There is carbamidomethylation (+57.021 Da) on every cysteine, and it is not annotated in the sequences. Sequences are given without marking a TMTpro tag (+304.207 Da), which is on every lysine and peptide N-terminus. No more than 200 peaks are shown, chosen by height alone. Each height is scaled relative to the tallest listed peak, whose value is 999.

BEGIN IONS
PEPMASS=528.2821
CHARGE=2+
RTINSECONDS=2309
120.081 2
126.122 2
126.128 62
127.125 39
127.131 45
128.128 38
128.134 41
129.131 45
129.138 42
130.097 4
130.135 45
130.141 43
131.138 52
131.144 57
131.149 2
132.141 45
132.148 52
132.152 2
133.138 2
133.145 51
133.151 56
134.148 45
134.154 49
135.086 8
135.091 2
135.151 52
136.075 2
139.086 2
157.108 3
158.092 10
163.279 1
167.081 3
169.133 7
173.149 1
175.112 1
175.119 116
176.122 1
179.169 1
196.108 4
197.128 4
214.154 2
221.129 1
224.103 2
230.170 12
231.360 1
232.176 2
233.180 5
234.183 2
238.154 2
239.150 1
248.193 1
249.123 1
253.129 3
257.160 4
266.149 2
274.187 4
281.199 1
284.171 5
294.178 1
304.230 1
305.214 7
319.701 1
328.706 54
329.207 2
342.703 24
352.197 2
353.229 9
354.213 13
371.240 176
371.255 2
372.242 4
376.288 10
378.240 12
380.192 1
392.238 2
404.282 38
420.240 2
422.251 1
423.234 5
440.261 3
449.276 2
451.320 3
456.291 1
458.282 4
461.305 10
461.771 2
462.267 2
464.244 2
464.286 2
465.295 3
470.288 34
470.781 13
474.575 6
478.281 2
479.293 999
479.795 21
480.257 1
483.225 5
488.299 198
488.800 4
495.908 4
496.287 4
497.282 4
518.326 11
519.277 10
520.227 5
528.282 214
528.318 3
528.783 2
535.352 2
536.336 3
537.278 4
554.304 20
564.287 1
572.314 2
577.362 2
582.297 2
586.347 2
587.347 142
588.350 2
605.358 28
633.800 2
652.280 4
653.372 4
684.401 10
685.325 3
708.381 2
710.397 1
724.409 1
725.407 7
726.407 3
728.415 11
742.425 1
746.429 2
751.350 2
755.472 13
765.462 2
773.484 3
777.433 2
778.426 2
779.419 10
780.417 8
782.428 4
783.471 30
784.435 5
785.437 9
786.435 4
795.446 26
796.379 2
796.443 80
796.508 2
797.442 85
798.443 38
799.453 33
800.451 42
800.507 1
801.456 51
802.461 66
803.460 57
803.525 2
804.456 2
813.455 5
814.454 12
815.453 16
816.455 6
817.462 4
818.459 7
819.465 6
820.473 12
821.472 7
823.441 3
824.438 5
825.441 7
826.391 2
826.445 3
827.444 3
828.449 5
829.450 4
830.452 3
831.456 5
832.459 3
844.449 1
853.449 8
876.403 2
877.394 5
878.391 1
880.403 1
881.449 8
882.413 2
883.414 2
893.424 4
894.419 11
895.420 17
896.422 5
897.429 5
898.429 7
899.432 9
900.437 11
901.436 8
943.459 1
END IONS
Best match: VGGS(ph)PVR
P(correct): 0.99
Mods: phosphorylation on S4
Cleavages seen: 6 of 6
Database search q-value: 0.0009
Organism: Homo sapiens
Neutral mass: 1054.550 Da
Order taken from the database: none
Fragment matches: reporter at 126.122; reporter at 126.128; reporter at 127.125; reporter at 127.131; reporter at 128.128; reporter at 128.134; reporter at 129.131; reporter at 129.138; reporter at 130.135; reporter at 130.141; reporter at 131.138; reporter at 131.144; reporter at 131.149; reporter at 132.141; reporter at 132.148; reporter at 132.152; reporter at 133.138; reporter at 133.145; reporter at 133.151; reporter at 134.148; reporter at 134.154; reporter at 135.151; y1-H2O at 157.108; y1-NH3 at 158.092; internal PV-CO at 169.133; y1 at 175.119; y1 13C at 176.122; internal PV at 197.128; y2-NH3 at 257.160; y2 at 274.187; whole tag at 305.214; y3-H2O at 353.229; y3-NH3 at 354.213; y3 at 371.240; y3 13C at 372.242; a1 at 376.288; b1 at 404.282; y4-H3PO4 at 440.261; b2 at 461.305; prec-H3PO4++ at 479.293; prec-H3PO4++ 13C at 479.795; y5-H3PO4 at 497.282; b3 at 518.326; prec-H2O++ at 519.277; y4-H2O at 520.227; prec++ at 528.282; prec++ 13C at 528.783; y6-H3PO4 at 554.304; b4-H3PO4 at 587.347; b4-H3PO4 13C at 588.350; y6 at 652.280; b5-H3PO4 at 684.401; b4 at 685.325; b6-H3PO4 at 783.471; a6 at 853.449; b6 at 881.449

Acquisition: Biological source: Homo sapiens. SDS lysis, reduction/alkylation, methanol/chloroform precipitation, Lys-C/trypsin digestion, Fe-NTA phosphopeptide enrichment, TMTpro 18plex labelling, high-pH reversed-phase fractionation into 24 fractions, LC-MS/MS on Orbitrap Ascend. Recorded for this sample: run type: fraction series; extract: Fe-NTA phosphopeptide enrichment; fraction: 2. The protease used was trypsin. MS/MS on Orbitrap Ascend, fragmentation by HCD.